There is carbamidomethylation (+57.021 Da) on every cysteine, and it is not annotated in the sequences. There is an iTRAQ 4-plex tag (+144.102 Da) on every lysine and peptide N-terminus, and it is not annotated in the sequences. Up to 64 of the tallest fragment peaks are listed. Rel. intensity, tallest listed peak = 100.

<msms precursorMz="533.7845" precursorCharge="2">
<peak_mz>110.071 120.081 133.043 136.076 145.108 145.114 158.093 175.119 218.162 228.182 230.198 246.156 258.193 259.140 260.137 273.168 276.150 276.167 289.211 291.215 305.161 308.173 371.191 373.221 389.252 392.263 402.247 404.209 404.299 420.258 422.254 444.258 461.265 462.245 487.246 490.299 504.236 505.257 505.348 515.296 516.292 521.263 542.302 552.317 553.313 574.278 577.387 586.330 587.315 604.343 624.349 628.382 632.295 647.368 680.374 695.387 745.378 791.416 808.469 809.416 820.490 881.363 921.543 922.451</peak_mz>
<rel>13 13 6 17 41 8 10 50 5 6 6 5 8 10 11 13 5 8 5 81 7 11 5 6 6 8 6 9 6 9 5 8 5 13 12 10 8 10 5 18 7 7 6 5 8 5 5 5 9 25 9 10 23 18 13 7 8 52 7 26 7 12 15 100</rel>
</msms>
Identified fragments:
- 175.119: y1
- 791.416: y7
- 276.150: b1
- 504.236: b4
- 632.295: b5
- 745.378: b6
- 158.093: y1-NH3
- 305.161: y2-NH3
- 120.081: F immonium
- 145.108: cleaved tag
Peptide call: MGGNQLFR
Conf.: almost certain, 99%
Molecular formula: C43[13C]3H75N14[15N]O12S; Mass error: +3.1 ppm; Share of listed intensity explained: 25%; Protein: N-acetylgalactosaminyltransferase 7 (Galnt7, Q80VA0); Location: 565-572

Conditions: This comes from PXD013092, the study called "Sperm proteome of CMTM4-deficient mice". Biological source: Mus musculus. Conditions of this sample: material: sperm; itraq mix: Cmtm4 knockout and wild type. Proteolysis was carried out with trypsin. The instrument was Q Exactive.